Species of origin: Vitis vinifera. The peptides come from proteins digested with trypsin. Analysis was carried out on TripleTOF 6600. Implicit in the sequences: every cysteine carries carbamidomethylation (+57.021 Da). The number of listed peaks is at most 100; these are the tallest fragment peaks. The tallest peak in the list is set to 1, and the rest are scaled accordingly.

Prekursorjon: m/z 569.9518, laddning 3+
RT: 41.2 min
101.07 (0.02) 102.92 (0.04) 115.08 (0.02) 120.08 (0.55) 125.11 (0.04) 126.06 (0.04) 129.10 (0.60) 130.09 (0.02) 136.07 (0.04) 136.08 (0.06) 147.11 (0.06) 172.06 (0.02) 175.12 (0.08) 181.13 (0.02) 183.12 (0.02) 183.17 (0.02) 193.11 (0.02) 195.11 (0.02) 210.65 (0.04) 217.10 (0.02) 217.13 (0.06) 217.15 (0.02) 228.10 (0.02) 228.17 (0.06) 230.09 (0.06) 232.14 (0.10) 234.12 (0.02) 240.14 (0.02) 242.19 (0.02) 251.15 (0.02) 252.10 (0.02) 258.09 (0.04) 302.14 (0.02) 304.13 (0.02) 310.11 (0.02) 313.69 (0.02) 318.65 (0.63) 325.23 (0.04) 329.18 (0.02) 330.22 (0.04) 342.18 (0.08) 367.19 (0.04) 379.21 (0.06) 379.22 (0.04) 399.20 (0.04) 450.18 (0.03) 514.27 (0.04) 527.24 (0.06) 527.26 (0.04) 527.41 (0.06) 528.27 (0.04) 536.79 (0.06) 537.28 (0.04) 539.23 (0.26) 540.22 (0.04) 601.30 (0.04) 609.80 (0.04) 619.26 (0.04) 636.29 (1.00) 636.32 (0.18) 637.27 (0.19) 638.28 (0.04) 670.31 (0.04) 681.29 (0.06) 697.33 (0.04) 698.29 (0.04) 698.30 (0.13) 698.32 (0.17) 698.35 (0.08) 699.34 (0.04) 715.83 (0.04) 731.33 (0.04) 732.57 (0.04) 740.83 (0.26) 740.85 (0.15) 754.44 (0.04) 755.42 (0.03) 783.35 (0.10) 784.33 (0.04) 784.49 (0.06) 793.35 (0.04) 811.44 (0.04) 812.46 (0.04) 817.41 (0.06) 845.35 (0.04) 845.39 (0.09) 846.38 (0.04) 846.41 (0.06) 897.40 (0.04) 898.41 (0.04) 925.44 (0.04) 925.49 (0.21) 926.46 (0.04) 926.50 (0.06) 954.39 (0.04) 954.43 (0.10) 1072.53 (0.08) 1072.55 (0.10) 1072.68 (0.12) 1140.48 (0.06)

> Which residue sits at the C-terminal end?
Arginine [R].

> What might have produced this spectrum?
1. KVPPFGQGNFPCFGR | 0.99

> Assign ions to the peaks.
- Imm-Q, 101.07
- Imm-F, 120.08
- y1, 175.12
- internal PP, 195.11
- b2, 228.17
- internal PC-CO, 230.09
- y2, 232.14
- internal PC, 258.09
- b6^2, 313.69
- y5^2, 318.65
- b3, 325.23
- internal PPF, 342.18
- y3, 379.21
- internal PPFG, 399.20
- y14^3, 527.26
- b10-NH3^2, 528.27
- b10^2, 536.79
- b10^2 13C, 537.28
- y4, 539.23
- y5-NH3, 619.26
- y5, 636.29
- y13^2, 740.83
- b7, 754.44
- y6, 783.35
- b8, 811.44
- y7, 897.40
- y7 13C, 898.41
- b9, 925.49
- b9 13C, 926.50
- y8, 954.43
- b10, 1072.55